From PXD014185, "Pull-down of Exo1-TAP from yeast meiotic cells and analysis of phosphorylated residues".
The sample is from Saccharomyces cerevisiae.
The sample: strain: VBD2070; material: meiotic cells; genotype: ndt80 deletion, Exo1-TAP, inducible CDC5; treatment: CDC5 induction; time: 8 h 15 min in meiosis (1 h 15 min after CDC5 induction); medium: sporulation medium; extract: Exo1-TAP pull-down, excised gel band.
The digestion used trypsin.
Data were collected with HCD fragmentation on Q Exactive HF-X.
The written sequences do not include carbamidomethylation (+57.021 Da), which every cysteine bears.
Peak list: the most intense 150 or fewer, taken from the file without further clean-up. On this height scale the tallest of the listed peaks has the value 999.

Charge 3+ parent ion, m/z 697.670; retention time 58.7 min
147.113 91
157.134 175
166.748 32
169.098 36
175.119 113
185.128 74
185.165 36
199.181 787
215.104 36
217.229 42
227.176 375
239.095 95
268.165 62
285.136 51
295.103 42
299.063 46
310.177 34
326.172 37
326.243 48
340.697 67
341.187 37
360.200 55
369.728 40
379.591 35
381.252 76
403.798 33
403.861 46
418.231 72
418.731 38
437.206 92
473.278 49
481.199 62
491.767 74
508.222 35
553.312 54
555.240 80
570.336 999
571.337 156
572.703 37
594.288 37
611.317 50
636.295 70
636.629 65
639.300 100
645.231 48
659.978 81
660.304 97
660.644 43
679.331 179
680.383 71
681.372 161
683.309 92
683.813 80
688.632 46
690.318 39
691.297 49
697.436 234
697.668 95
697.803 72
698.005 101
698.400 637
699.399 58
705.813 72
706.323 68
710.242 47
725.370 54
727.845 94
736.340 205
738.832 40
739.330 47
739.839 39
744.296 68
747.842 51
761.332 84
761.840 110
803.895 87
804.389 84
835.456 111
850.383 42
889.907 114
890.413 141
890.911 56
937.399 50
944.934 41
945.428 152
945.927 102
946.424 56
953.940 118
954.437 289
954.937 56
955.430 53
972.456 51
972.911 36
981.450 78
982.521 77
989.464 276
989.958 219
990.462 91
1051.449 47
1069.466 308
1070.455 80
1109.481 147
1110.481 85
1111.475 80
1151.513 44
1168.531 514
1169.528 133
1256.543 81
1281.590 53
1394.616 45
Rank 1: IAQGDLNPYDFHQPLANR and a sodium ion in place of a proton (+21.982 Da), position not fixed by the fragments
Conf.: very likely, 90%
From protein: Exodeoxyribonuclease 1 (EXO1, P39875) | Protein's organism: Saccharomyces cerevisiae
Fragment annotation:
- 157.13: a2
- 175.12: y1
- 185.13: b2
- 341.19: y6-NH3++
- 360.20: y3
- 418.23: y7++
- 418.73: y7++ iso1
- 473.28: y4
- 491.77: y8++
- 553.31: y5-NH3
- 570.34: y5
- 571.34: y5 iso1
- 636.30: y16+++
- 636.63: y16+++ iso1
- 659.98: y17+++
- 681.37: y6-NH3
- 690.32: y11++
- 697.67: prec+++
- 698.01: prec+++ iso1
- 738.83: y12-NH3++
- 739.33: y12-NH3++ iso1
- 761.33: b13++
- 761.84: b13++ iso1
- 803.90: y13++
- 835.46: y7
- 889.91: y15++
- 890.41: y15++ iso1
- 890.91: y15++ iso2
- 944.93: y16-H2O++
- 945.43: y16-NH3++
- 945.93: y16-NH3++ iso1
- 946.42: y16-NH3++ iso2
- 953.94: y16++
- 982.52: y8
- 989.46: y17++
- 989.96: y17++ iso1
- 990.46: y17++ iso2
- 1109.48: b10
- 1110.48: b10 iso1
- 1111.48: b10 iso2
- 1256.54: b11